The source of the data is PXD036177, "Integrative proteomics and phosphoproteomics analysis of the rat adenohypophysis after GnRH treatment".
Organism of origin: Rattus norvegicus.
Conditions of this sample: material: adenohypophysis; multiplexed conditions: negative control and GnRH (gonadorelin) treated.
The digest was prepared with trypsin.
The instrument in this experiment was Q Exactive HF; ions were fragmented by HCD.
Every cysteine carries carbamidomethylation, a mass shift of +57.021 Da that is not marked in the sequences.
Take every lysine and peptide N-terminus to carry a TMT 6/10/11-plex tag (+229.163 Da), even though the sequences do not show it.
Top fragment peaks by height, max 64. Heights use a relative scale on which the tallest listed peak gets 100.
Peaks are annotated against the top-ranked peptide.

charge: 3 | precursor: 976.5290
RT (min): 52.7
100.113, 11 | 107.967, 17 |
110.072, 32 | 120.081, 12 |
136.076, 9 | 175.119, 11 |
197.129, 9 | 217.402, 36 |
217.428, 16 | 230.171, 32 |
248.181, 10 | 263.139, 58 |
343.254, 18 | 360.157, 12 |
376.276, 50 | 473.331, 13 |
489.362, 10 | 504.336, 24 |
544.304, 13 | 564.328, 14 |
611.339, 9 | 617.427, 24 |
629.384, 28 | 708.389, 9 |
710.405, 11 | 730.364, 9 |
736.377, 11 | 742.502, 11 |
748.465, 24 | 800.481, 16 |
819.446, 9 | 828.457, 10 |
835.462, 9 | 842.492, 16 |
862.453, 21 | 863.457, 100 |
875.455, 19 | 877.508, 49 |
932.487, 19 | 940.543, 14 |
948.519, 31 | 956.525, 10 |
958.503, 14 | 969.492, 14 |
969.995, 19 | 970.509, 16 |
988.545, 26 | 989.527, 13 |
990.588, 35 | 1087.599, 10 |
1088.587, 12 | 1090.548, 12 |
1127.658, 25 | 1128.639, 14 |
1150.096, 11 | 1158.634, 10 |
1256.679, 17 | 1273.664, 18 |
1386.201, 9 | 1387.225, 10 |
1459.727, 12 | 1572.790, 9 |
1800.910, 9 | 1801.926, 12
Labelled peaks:
- 376.28: y1 +K
- 504.34: y2 +Q
- 617.43: y3 +L
- 748.47: y4 +M
- 877.51: y5 +E
- 990.59: y6 +L
- 1127.66: y7 +H
- 564.33: y7^2+
- 1256.68: y8 +E
- 970.51: y15^2+
- 1150.10: y18^2+ +PFD
- 343.25: b1 +L
- 629.38: b4 +GQT
- 988.55: b7 +PFD
- 1087.60: b8 +V
- 1158.63: b9 +A
- 1273.66: b10 +D
- 1459.73: b12 +EG
- 1572.79: b13 +L
- 1800.91: b15 +VE
- 969.49: b16^2+ +H
- 1090.55: b18^2+ +LE
- 819.45: y12-17^2+
- 360.16: internal-PFD
- 110.07: imm. H
- 120.08: imm. F
- 230.17: whole tag
- 970.00: b16^2+ isotope
- 1801.93: b15 isotope
Suggested sequence: LGQTPFDVADEGLVEHLEMLQK
Confidence in the match: 99%
Modified residues: only the fixed ones
Chemical formula: C125[13C]8H213N29[15N]2O40S
Precursor error: +4.6 ppm
Intensity explained: 49%
Cleavages seen: 16 of 21
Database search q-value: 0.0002
Protein: Protein phosphatase 1 regulatory subunit (Ppp1r12b, A6ICC9)
Protein positions: 282-303
Order not fixed by the main ion series: G2-T4, P5-D7, E11-G12